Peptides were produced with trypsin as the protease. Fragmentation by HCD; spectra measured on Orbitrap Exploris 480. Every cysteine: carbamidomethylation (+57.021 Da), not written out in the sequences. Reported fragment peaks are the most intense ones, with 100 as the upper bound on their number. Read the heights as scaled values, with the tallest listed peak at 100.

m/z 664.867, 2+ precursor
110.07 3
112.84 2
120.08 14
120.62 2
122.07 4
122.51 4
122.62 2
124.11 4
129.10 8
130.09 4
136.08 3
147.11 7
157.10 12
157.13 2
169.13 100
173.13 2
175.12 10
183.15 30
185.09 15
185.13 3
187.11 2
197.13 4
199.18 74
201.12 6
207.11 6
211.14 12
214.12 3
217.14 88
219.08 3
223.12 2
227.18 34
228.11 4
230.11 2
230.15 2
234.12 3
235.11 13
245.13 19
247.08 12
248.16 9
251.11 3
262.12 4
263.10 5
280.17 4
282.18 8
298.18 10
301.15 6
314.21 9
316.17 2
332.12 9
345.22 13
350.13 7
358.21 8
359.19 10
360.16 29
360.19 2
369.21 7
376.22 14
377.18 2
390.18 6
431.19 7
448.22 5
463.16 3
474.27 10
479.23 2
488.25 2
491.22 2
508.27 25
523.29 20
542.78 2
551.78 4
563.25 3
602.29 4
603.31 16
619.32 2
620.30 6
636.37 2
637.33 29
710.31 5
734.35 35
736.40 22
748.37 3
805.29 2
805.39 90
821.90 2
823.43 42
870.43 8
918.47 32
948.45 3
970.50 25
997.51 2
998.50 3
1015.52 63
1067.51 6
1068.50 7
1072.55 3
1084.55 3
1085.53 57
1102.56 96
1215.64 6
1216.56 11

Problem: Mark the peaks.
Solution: 157.10 (int(SP-CO)); 157.13 (int(IA-CO)); 173.13 (int(IS-CO)); 175.12 (y1); 183.15 (int(PI-CO)); 185.09 (int(SP)); 185.13 (int(IA)); 199.18 (a2); 201.12 (int(IS)); 211.14 (int(PI)); 227.18 (b2); 280.17 (int(ISP-H2O)); 282.18 (int(PIA)); 298.18 (int(ISP)); 314.21 (b3); 332.12 (int(AME)); 345.22 (y3); 369.21 (int(SPIA)); 474.27 (y4); 508.27 (y9(2+)); 542.78 (y10-H2O(2+)); 551.78 (y10(2+)); 603.31 (y5); 734.35 (y6); 805.39 (y7); 918.47 (y8); 997.51 (y9-H2O); 998.50 (y9-NH3); 1015.52 (y9); 1084.55 (y10-H2O); 1085.53 (y10-NH3); 1102.56 (y10); 1215.64 (y11)

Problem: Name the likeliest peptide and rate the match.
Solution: IISPIAMEEGLR
Certainty: 99%
Alternative assignments: none found

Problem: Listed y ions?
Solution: y1, y3, y4, y5, y6, y7, y8, y9, y10 and y11.

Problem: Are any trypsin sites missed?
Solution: No missed sites.

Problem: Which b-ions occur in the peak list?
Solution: b2 and b3.

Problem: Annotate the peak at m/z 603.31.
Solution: Assignment for m/z 603.31: y5, i.e. the last 5 residues (EEGLR), charge 1+.